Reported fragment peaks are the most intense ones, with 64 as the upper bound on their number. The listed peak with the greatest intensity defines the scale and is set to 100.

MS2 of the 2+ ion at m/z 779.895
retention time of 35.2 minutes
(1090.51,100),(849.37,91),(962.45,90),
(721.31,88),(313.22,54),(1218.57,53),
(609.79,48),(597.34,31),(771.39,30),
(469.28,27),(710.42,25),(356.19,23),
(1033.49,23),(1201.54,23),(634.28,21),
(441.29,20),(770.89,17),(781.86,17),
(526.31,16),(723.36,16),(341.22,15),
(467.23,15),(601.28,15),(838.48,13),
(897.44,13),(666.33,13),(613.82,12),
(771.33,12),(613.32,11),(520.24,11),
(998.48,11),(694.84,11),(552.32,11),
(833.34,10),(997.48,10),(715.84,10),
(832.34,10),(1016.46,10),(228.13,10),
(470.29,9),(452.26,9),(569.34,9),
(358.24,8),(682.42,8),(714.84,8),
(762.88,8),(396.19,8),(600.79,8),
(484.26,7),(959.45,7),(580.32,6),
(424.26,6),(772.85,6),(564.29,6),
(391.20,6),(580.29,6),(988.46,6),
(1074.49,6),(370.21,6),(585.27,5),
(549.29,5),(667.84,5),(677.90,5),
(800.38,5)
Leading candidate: LGGIQGALQSNESER
How sure: 0.99
Close rivals: -
Mods: none
Elemental formula: C63H107N21O25
Monoisotopic mass: 1557.7747 Da
Explained intensity: 78%
Precursor neutral mass: 1557.775 Da
Peak assignments: b3 228.13, a4 313.22, b4 341.22, internal GGIQ 356.19, internal IQGA 370.21, y3 391.20, a5 441.29, b5 469.28, y4 520.24, a7 569.34, b7 597.34, y11-H2O^2+ 600.79, y11-NH3^2+ 601.28, y11^2+ 609.79, y5 634.28, y12^2+ 666.33, a8 682.42, y13^2+ 694.84, b8 710.42, y14-NH3^2+ 714.84, y6 721.31, y14^2+ 723.36, parent-H2O^2+ 770.89, parent-H2O^2+ isotope 771.39, y7-NH3 832.34, y7-NH3 isotope 833.34, b9 838.48, y7 849.37, y8 962.45, y9-NH3 1016.46, y9 1033.49, y10 1090.51, y11-NH3 1201.54, y11 1218.57

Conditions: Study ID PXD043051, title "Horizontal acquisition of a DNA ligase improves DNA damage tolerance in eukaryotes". The sample derives from Adineta vaga. The proteins were cleaved with trypsin. Instrument of acquisition: timsTOF Pro.